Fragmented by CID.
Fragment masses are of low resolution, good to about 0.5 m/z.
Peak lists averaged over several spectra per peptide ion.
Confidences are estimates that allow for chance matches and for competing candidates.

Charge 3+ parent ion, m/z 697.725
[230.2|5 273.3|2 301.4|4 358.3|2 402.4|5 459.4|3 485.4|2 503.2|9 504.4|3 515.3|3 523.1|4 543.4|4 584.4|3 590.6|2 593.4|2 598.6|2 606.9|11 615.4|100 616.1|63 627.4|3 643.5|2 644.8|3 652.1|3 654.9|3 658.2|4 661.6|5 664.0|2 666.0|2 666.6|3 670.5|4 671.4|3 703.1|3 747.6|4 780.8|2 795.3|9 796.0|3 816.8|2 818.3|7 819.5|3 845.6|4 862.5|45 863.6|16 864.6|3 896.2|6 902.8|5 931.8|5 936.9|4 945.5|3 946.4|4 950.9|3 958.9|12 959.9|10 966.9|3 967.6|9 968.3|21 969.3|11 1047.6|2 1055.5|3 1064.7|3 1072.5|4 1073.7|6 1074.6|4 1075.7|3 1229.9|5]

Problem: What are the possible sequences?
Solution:
1) [TMT6plex]-ATTPFDGQK[TMT6plex]PGTSGLR, 99%

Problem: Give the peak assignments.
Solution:
mz,ion
273.3,a1
301.4,b1
402.4,b2
485.4,b3-H2O
503.2,b3
523.1,y8²⁺
590.6,y6
606.9,y10-H2O²⁺ or y10-NH3²⁺
615.4,y10²⁺
670.5,y7-NH3
703.1,b9²⁺
747.6,b5
795.3,y13²⁺
862.5,b6
863.6,b6 isotope
896.2,y15²⁺
958.9,b15²⁺
1047.6,b8
1229.9,y10

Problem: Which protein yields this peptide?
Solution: Phosphoglucomutase, cytoplasmic 1 (P93804), residues 10 to 25.

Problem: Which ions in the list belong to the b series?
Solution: b1, b2, b3, b5, b6, b8, b9 and b15.

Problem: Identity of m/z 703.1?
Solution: Assignment for m/z 703.1: b9²⁺, i.e. the first 9 residues (ATTPFDGQK), charge 2+.

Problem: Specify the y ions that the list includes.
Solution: y6, y8, y10, y13 and y15.